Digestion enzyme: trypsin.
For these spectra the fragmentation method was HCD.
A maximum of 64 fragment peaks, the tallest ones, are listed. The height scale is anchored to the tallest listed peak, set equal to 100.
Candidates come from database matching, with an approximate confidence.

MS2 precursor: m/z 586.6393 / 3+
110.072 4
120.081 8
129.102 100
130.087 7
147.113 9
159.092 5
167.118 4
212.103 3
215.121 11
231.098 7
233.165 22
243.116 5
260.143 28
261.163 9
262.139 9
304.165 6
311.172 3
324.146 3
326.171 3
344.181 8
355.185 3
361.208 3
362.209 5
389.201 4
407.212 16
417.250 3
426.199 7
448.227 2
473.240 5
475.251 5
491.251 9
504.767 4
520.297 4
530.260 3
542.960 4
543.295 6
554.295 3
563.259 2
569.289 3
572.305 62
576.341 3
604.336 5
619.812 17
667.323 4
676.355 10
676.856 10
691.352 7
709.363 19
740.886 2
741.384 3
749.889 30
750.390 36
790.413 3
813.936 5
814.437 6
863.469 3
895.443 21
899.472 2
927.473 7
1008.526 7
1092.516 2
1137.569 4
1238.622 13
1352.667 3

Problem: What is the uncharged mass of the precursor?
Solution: The value is 1756.896 Da, the product of (m/z − 1.00728) and 3.

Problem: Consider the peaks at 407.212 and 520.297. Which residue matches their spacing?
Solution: Here the gap is 113.085, a match for leucine or isoleucine (L/I) with its residue mass of 113.084.

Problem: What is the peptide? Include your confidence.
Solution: MKFITEIWHPNVDK (0.99)

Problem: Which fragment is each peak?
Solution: 147.113 = y1, 262.139 = y2, 361.208 = y3, 475.251 = y4, 572.305 = y5, 709.363 = y6, 355.185 = y6(2+), 895.443 = y7, 448.227 = y7(2+), 1008.526 = y8, 504.767 = y8(2+), 1137.569 = y9, 569.289 = y9(2+), 1238.622 = y10, 619.812 = y10(2+), 676.355 = y11(2+), 749.889 = y12(2+), 813.936 = y13(2+), 542.960 = y13(3+), 260.143 = b2, 407.212 = b3, 520.297 = b4, 311.172 = b5(2+), 750.390 = b6, 863.469 = b7, 129.102 = y1-H2O, 130.087 = y1-NH3, 344.181 = y3-NH3, 554.295 = y5-H2O, 691.352 = y6-H2O, 740.886 = y12-H2O(2+), 243.116 = b2-NH3, 389.201 = b3-H2O, 212.103 = PN internal, 231.098 = TE internal, 324.146 = WH internal, 362.209 = FIT internal, 426.199 = PNVD internal, 491.251 = FITE internal, 530.260 = TEIW internal, 110.072 = imm H, 120.081 = imm F, 159.092 = imm W, 543.295 = y13(3+) 13C, 676.856 = y11(2+) 13C, 741.384 = y12-H2O(2+) 13C, 814.437 = y13(2+) 13C